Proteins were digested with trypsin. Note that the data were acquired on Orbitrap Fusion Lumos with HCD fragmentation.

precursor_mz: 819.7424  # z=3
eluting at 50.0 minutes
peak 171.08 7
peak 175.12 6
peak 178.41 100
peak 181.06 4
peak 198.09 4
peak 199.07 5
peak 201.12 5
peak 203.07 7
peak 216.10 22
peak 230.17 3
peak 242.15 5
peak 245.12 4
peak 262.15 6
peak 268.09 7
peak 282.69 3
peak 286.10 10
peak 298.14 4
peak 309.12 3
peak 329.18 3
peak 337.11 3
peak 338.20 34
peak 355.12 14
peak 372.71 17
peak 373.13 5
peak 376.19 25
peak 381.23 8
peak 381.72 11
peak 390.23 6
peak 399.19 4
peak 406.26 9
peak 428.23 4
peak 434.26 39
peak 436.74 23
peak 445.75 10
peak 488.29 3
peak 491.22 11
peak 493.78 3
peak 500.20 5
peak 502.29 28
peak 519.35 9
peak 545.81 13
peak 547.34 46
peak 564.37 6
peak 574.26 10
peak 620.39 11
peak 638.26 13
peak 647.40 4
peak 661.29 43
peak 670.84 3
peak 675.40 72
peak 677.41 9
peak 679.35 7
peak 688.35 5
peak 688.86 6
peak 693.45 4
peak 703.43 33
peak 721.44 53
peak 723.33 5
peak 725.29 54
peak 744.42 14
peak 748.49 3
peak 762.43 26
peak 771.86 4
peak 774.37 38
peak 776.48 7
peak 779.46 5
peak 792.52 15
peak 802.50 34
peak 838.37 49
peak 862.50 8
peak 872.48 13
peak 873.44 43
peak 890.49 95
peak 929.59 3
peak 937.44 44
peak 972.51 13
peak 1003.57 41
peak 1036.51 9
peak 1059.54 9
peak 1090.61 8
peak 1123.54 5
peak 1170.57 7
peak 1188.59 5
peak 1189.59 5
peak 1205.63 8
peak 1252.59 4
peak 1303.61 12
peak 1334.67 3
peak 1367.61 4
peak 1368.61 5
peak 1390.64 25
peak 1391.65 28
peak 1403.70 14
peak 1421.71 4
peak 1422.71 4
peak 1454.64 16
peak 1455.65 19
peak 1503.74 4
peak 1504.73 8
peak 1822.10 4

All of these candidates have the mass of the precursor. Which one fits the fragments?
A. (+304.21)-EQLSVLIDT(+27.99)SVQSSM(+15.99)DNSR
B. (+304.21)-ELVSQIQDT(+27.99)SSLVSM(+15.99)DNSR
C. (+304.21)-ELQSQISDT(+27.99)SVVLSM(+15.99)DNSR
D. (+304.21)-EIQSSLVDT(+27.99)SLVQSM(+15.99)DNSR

Answer: C

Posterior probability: 90%
Peak assignments: 175.12 -> y1 | 262.15 -> y2 | 376.19 -> y3 | 491.22 -> y4 | 638.26 -> y5 | 725.29 -> y6 | 838.37 -> y7 | 937.44 -> y8 | 1036.51 -> y9 | 1123.54 -> y10 | 1252.59 -> y11 | 1367.61 -> y12 | 1454.64 -> y13 | 434.26 -> b1 | 547.34 -> b2 | 675.40 -> b3 | 762.43 -> b4 | 890.49 -> b5 | 1003.57 -> b6 | 1090.61 -> b7 | 1205.63 -> b8 | 1334.67 -> b9 | 1421.71 -> b10 | 245.12 -> y2-NH3 | 574.26 -> y5-CH4SO | 661.29 -> y6-CH4SO | 774.37 -> y7-CH4SO | 873.44 -> y8-CH4SO | 972.51 -> y9-CH4SO | 1059.54 -> y10-CH4SO | 1303.61 -> y12-CH4SO | 1390.64 -> y13-CH4SO | 744.42 -> b4-H2O | 872.48 -> b5-H2O | 1403.70 -> b10-H2O | 1503.74 -> b11-NH3 | 406.26 -> a1 | 519.35 -> a2 | 647.40 -> a3 | 862.50 -> a5 | 198.09 -> internal QS-H2O | 201.12 -> internal IS | 203.07 -> internal SD | 216.10 -> internal QS | 242.15 -> internal LQ | 329.18 -> internal LQS | 1368.61 -> y12 13C | 1391.65 -> y13-CH4SO 13C | 1422.71 -> b10 13C | 1455.65 -> y13 13C